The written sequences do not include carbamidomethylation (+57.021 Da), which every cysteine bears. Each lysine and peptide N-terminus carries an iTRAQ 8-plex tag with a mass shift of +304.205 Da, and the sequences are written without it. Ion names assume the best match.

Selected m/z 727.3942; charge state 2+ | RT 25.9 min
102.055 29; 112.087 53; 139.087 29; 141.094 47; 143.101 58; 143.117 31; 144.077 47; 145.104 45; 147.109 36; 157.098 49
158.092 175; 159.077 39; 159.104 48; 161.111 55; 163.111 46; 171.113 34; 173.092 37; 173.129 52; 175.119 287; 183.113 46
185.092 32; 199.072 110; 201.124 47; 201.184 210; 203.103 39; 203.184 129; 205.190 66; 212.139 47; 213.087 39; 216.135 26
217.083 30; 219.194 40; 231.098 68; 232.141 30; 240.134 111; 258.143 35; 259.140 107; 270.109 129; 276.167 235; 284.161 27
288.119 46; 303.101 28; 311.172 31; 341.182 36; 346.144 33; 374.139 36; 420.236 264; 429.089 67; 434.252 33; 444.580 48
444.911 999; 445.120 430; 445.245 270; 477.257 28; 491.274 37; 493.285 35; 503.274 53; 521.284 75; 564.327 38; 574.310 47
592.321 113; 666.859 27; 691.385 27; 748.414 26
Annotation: y1 175.119, y2 276.167, b1 420.236, b2 521.284, b3 592.321, b4 691.385, b5 748.414, y1-NH3 158.092, y2-NH3 259.140, b2-H2O 503.274, b3-H2O 574.310, a2 493.285, a3 564.327, internal VGT-H2O 240.134, internal VGT 258.143, immonium E 102.055, immonium R-NH3 112.087
Best candidate: DTAVGTVTETR
Assignment confidence: very strong, 99%
PTMs: only the fixed ones | Monoisotopic mass: 1452.7727 Da | Precursor mass error: +0.8 ppm | Intensity explained: 30% | Precursor neutral mass: 1452.774 Da | Residues the ladder does not order: T6-E9

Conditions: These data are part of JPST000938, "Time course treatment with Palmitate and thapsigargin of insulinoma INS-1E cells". The sample analysed here came from Rattus rattus. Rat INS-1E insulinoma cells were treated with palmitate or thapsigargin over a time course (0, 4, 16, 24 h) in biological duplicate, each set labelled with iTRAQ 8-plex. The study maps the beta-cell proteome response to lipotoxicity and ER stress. The digestion used trypsin. Recorded with HCD fragmentation (instrument: LTQ Orbitrap Velos).